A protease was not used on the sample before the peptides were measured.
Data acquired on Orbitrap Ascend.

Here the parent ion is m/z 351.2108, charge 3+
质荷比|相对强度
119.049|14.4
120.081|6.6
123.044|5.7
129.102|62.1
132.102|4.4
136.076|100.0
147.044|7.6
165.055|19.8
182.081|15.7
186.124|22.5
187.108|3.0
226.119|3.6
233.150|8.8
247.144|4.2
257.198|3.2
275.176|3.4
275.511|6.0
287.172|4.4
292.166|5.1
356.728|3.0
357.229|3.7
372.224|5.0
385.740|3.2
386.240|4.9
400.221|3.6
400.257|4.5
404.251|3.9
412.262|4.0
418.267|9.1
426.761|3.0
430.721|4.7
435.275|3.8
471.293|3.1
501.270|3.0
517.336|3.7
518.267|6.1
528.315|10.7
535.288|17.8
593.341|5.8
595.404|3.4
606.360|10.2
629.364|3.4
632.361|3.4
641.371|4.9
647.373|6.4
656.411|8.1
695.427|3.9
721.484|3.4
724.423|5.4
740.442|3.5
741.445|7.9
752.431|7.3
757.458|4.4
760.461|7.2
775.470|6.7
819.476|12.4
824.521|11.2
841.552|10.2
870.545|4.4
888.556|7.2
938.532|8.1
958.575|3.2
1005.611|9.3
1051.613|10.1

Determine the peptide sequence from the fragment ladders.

With m/z 351.2108 and charge 3+, the precursor has a neutral mass of 1050.611 Da.

We read the y series from the C-terminus, starting from water plus a proton (19.018):
y1 132.102: +113.084 = L/I
y2 233.150: +101.048 = T
y4 418.267: +185.117 = a gap consistent with G + K
y5 517.336: +99.069 = V
y6 632.361: +115.025 = D
y7 760.461: +128.100 = K
y8 888.556: +128.095 = K
Last y ion to MH+: 163.06 = Y

Series: b; read from: N-terminus; start: a proton (1.007):
b2 292.166: +291.159 = a gap consistent with K + Y
b4 535.288: +243.122 = a gap consistent with D + K, or R + S
b? 819.476: +284.188 = a gap consistent with K + R
From the last b ion to the whole peptide (MH+ - H2O): 214.13 = a gap consistent with L/I + T

Sequence with mass gaps: YKKDV[gap 185.117]TL. Each L may be isoleucine.

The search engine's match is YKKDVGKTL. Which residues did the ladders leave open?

185.117 = GK (calculated 185.116)
The whole peptide comes to 1050.607 Da, against 1050.611 measured.

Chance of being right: 0.99
Peak assignments: 136.076 Y immonium, 535.288 b(4)+, 819.476 b(7)+, 1051.613 prec+, 418.267 y(4)+, 233.150 y(2)+, 888.556 y(8)+, 760.461 y(7)+, 518.267 b(4)-NH3+, 292.166 b(2)+, 372.224 KKD internal, 386.240 VGKT internal, 400.257 y(4)-H2O+, 870.545 y(8)-H2O+, 132.102 y(1)+, 287.172 GKT internal, 517.336 y(5)+, 400.221 KDVG internal, 632.361 y(6)+, 471.293 KKDV internal